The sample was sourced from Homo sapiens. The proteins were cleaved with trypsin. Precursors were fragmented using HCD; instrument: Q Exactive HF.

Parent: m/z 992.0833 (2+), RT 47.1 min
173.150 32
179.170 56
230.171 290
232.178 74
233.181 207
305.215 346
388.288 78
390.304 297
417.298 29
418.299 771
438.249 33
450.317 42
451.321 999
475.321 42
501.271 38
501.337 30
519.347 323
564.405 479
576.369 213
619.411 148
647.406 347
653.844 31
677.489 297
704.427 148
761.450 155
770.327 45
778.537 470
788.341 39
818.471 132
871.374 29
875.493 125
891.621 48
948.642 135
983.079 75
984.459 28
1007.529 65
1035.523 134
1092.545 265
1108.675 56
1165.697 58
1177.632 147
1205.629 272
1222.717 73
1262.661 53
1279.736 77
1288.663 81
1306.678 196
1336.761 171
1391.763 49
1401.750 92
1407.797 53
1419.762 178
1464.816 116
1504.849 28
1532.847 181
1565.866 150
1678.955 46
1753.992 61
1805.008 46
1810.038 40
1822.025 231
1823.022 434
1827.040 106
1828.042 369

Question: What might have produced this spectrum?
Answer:
- (tmtpro)-LTGAGGGGC(cam)GITLLK(tmtpro) 0.99

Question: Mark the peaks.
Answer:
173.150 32 n/a
179.170 56 n/a
230.171 290 n/a
232.178 74 n/a
233.181 207 n/a
305.215 346 whole tag
388.288 78 n/a
390.304 297 a1+
417.298 29 n/a
418.299 771 b1+
438.249 33 n/a
450.317 42 n/a
451.321 999 y1+
475.321 42 n/a
501.271 38 n/a
501.337 30 b2-H2O+
519.347 323 b2+
564.405 479 y2+
576.369 213 b3+
619.411 148 a4+
647.406 347 b4+
653.844 31 n/a
677.489 297 y3+
704.427 148 b5+
761.450 155 b6+
770.327 45 n/a
778.537 470 y4+
788.341 39 n/a
818.471 132 b7+
871.374 29 n/a
875.493 125 b8+
891.621 48 y5+
948.642 135 y6+
983.079 75 precursor-H2O++
984.459 28 n/a
1007.529 65 a9+
1035.523 134 b9+
1092.545 265 b10+
1108.675 56 y7+
1165.697 58 y8+
1177.632 147 a11+
1205.629 272 b11+
1222.717 73 y9+
1262.661 53 n/a
1279.736 77 y10+
1288.663 81 b12-H2O+
1306.678 196 b12+
1336.761 171 y11+
1391.763 49 a13+
1401.750 92 b13-H2O+
1407.797 53 y12+
1419.762 178 b13+
1464.816 116 y13+
1504.849 28 a14+
1532.847 181 b14+
1565.866 150 y14+
1678.955 46 n/a
1753.992 61 n/a
1805.008 46 n/a
1810.038 40 n/a
1822.025 231 n/a
1823.022 434 n/a
1827.040 106 n/a
1828.042 369 n/a

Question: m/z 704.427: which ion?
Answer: The peak at m/z 704.427 comes from b5+, that is, the first 5 residues (LTGAG), charge 1+.

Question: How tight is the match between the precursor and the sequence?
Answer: The calculated m/z equals 992.0813; accordingly, the error equals +2.1 ppm.